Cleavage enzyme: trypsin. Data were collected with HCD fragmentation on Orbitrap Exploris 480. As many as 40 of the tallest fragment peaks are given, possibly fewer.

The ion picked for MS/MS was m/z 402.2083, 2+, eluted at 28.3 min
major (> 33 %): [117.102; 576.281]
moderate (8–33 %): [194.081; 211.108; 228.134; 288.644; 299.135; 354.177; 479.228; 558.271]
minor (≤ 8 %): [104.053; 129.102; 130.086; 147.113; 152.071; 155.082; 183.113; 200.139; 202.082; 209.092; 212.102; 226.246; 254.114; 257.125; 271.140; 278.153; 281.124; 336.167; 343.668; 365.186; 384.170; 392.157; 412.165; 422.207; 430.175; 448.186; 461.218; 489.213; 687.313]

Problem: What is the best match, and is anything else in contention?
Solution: VQPGGSMK
Probability correct: 0.99

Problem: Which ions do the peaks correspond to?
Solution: 576.281 y6, 228.134 b2, 211.108 b2-NH3, 479.228 y5, 299.135 int(PGGS), 288.644 y6++, 558.271 y6-H2O, 430.175 int(PGGSM), 343.668 y7-H2O++, 129.102 y1-H2O, 147.113 y1, 687.313 y7-NH3, 422.207 y4, 278.153 y2, 212.102 int(PGG), 200.139 a2, 365.186 y3, 130.086 y1-NH3, 155.082 int(PG), 104.053 immonium M, 202.082 int(GGS), 461.218 y5-H2O

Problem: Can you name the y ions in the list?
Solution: y1, y2, y3, y4, y5 and y6.

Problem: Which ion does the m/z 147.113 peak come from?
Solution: It is y1 at m/z 147.113: the last residue (K), charge 1+.

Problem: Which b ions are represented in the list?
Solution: b2.